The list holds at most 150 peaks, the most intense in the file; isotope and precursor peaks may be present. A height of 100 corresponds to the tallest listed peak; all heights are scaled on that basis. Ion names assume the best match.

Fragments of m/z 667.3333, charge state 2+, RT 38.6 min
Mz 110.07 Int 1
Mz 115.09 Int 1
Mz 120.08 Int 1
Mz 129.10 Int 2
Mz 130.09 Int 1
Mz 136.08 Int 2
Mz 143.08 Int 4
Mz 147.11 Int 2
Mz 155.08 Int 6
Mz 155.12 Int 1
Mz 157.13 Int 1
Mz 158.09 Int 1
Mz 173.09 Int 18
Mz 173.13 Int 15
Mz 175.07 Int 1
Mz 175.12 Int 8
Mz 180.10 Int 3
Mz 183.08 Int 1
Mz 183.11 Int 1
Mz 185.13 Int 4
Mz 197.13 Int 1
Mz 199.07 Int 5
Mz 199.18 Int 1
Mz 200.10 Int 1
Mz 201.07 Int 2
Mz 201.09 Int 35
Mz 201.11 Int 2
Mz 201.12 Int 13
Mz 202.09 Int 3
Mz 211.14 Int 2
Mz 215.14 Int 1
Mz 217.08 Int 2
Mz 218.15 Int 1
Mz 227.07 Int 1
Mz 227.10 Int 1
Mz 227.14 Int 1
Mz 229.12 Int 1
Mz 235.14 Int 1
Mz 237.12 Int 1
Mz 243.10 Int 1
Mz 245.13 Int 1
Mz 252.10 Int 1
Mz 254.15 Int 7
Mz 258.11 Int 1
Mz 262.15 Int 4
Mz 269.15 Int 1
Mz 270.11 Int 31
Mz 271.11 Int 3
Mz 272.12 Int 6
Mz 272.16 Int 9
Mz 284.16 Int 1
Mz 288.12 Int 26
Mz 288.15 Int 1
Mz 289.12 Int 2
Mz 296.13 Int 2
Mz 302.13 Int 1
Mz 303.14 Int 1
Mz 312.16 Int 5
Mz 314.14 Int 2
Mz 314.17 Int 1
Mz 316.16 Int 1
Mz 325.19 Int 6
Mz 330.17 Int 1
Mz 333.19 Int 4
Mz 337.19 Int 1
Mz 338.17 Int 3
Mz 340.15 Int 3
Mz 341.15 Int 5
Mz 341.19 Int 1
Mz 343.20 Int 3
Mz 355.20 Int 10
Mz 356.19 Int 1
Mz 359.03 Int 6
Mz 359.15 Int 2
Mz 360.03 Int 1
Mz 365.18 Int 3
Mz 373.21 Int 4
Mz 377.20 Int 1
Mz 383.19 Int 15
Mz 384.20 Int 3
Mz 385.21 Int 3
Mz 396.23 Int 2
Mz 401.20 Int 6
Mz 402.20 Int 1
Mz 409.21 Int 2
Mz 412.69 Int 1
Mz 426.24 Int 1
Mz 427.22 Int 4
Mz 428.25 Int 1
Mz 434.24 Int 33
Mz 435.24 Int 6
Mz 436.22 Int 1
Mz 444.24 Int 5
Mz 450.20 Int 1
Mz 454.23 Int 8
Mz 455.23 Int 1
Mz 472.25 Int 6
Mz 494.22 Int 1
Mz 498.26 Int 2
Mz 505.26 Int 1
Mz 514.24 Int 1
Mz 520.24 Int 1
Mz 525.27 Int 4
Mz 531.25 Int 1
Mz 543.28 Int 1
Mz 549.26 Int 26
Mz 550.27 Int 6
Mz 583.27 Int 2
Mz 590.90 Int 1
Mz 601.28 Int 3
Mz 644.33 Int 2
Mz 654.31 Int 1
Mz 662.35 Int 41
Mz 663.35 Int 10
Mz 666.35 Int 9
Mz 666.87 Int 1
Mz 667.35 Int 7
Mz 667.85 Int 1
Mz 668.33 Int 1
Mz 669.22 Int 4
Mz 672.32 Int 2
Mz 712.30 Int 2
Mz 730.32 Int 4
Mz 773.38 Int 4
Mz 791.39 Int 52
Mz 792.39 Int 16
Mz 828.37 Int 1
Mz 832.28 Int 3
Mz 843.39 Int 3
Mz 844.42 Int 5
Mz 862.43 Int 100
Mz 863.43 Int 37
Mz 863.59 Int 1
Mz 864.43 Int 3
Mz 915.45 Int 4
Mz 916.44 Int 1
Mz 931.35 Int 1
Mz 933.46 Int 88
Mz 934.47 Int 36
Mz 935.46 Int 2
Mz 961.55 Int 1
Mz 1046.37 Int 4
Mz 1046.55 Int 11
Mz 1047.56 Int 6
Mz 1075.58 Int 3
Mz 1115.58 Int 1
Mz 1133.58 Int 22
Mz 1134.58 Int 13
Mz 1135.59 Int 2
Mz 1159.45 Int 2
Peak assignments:
| m/z | ion |
|---|---|
| 175.12 | y1 |
| 262.15 | y2 |
| 333.19 | y3 |
| 434.24 | y4 |
| 549.26 | y5 |
| 662.35 | y6 |
| 791.39 | y7 |
| 862.43 | y8 |
| 933.46 | y9 |
| 1046.55 | y10 |
| 1133.58 | y11 |
| 201.09 | b2 |
| 288.12 | b3 |
| 401.20 | b4 |
| 472.25 | b5 |
| 543.28 | b6 |
| 672.32 | b7 |
| 158.09 | y1-NH3 |
| 245.13 | y2-NH3 |
| 316.16 | y3-NH3 |
| 531.25 | y5-H2O |
| 644.33 | y6-H2O |
| 773.38 | y7-H2O |
| 844.42 | y8-H2O |
| 915.45 | y9-H2O |
| 916.44 | y9-NH3 |
| 1115.58 | y11-H2O |
| 183.08 | b2-H2O |
| 270.11 | b3-H2O |
| 383.19 | b4-H2O |
| 454.23 | b5-H2O |
| 525.27 | b6-H2O |
| 654.31 | b7-H2O |
| 173.09 | a2 |
| 373.21 | a4 |
| 444.24 | a5 |
| 115.09 | internal AA-CO |
| 143.08 | internal AA |
| 157.13 | internal LA-CO |
| 173.13 | internal SL-CO |
| 183.11 | internal SL-H2O |
| 185.13 | internal LA |
| 199.07 | internal Q(+0.98)S-H2O |
| 201.12 | internal SL |
| 217.08 | internal Q(+0.98)S |
| 229.12 | internal ID |
| 254.15 | internal SLA-H2O |
| 272.12 | internal AAE |
| 272.16 | internal SLA |
| 312.16 | internal Q(+0.98)SL-H2O |
| 314.17 | internal AEI |
| 330.17 | internal Q(+0.98)SL |
| 343.20 | internal SLAA |
| 385.21 | internal LAAE |
| 202.09 | b2+i |
| 271.11 | b3-H2O+i |
| 289.12 | b3+i |
| 384.20 | b4-H2O+i |
| 435.24 | y4+i |
| 455.23 | b5-H2O+i |
| 550.27 | y5+i |
| 663.35 | y6+i |
| 792.39 | y7+i |
| 863.43 | y8+i |
| 864.43 | y8+2i |
| 934.47 | y9+i |
| 1047.56 | y10+i |
| 1134.58 | y11+i |
| 1135.59 | y11+2i |
Proposed peptides:
#1 AQ(+0.98)SLAAEIDTASR - secure, 99%
Modifications: deamidation on Q2; Mass error: -0.1 ppm; Matched intensity: 83%; Source protein: Rab11 family-interacting protein 4 (RAB11FIP4, Q86YS3); Location: 585-597; Observed mass: 1332.652 Da; Residues the ladder does not order: A1-Q2

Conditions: Organism: Homo sapiens. The protease used was trypsin. Fragmentation = HCD.